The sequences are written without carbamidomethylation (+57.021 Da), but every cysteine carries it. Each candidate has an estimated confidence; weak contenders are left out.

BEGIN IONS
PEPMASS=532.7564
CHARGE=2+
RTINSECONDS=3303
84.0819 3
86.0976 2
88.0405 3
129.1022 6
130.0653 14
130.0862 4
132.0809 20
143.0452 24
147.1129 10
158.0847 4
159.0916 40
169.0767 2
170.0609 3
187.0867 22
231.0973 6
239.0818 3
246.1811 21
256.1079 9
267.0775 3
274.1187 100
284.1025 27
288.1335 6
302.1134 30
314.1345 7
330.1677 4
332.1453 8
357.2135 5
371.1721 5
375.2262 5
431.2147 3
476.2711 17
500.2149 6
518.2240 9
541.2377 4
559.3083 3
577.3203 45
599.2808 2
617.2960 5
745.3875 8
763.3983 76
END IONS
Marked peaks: y1+ (147.1129) | y2+ (246.1811) | y3+ (375.2262) | y4+ (476.2711) | y5+ (577.3203) | y6+ (763.3983) | b2+ (302.1134) | y1-H2O+ (129.1022) | y1-NH3+ (130.0862) | y3-H2O+ (357.2135) | y5-H2O+ (559.3083) | y6-H2O+ (745.3875) | b2-H2O+ (284.1025) | a1+ (88.0405) | a2+ (274.1187) | internal-TE (231.0973) | internal-WT (288.1335) | internal-TTE-H2O (314.1345) | internal-TEV (330.1677) | internal-TTE (332.1453) | internal-TTEV (431.2147) | internal-WTTE (518.2240) | immonium K-NH3 (84.0819) | immonium W (159.0916)
Matches:
* DWWTTEVK (prob. 0.99)
Mods: none | Intensity explained: 78% | Bond coverage: 6 of 7 | Organism: Sordaria macrospora

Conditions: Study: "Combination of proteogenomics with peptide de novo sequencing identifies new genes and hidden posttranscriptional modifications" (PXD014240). Organism(s): Sordaria macrospora. Recorded for this sample: strain: R19027 (wild type); genotype: wild type; genome: PRJNA391581; material: mycelium; time: 7 days; medium: BMM liquid medium; method: trypsin digestion, pH 8. The protein sample was treated with trypsin for digestion.